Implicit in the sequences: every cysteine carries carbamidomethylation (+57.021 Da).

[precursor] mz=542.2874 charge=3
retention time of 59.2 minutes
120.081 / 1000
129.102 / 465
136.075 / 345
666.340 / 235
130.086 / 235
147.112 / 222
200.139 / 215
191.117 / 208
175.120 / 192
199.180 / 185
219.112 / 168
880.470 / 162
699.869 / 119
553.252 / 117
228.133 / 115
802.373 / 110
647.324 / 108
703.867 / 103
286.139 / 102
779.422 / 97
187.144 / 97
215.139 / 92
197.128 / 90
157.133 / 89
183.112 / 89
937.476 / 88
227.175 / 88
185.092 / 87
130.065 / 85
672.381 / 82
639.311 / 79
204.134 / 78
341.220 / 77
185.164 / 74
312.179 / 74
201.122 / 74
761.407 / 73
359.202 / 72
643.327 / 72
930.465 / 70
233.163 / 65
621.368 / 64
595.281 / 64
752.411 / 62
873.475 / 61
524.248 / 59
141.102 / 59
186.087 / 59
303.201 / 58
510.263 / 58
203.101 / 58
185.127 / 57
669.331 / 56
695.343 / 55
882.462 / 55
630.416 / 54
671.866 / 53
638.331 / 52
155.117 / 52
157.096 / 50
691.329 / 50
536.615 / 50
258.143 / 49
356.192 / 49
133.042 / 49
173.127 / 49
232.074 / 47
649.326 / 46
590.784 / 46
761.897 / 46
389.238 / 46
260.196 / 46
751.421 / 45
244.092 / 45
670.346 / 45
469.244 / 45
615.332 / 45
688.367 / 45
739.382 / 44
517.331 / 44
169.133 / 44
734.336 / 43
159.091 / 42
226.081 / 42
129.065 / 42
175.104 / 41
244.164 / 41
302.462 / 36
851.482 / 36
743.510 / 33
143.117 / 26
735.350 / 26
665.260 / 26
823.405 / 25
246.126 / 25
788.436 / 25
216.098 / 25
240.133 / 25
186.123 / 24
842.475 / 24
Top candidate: FAIINEPFKM(+15.99)DVGK
ID confidence: 0.99
Molecular formula: C75H117N17O21S | Theoretical neutral mass: 1623.8331 Da | Precursor error: +4.5 ppm | Share of listed intensity explained: 36% | Neutral mass: 1623.840 Da
Fragment assignments: 120.081: imm. F; 129.102: y1-H2O; 130.086: y1-NH3; 147.112: y1; 186.123: y2-H2O; 191.117: a2; 204.134: y2; 219.112: b2; 303.201: y3; 469.244: y8^2; 536.615: parent-NH3^3; 590.784: y10^2; 647.324: y11^2; 670.346: b6-H2O; 671.866: y12-CH4SO^2; 688.367: b6; 703.867: y12^2; 739.382: y13^2; 823.405: y7-NH3; 873.475: y8-CH4SO; 937.476: y8

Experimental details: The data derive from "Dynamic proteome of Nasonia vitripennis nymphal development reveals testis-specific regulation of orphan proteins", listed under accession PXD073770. Species of origin: Nasonia vitripennis. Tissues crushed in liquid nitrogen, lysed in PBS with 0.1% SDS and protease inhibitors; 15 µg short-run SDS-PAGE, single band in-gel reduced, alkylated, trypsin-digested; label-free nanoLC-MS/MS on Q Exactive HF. Protease: trypsin. The instrument in this experiment was Q Exactive HF.